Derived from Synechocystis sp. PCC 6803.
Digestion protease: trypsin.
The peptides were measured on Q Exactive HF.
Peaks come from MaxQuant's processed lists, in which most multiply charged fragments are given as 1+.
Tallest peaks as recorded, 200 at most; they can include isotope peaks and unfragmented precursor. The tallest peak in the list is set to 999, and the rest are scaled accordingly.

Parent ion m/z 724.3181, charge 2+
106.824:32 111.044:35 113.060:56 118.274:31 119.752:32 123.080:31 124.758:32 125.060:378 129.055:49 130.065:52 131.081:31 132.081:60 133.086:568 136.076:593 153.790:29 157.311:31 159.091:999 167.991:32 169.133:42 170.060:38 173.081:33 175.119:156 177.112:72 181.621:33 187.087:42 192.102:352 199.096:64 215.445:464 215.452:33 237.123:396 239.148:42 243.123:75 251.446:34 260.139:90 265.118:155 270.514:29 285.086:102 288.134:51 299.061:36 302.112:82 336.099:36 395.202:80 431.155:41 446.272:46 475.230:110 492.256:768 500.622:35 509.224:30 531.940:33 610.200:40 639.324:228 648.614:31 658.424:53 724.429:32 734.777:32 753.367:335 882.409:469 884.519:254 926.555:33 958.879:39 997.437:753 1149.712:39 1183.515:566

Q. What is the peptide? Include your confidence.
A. YTWDENFPGYR
Reliability: 99%
Alternative assignments: n/a

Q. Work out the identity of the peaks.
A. Y immonium at 136.076, W immonium at 159.091, y1 at 175.119, a2 at 237.123, int(TW-CO) at 260.139, b2 at 265.118, int(TW) at 288.134, int(WD) at 302.112, y3 at 395.202, int(WDE) at 431.155, y4-NH3 at 475.230, y4 at 492.256, y5 at 639.324, y6 at 753.367, y7 at 882.409, y8 at 997.437, y9 at 1183.515

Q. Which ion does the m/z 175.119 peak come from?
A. The ion y1 accounts for m/z 175.119: the last residue (R), charge 1+.

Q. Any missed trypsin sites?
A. None present.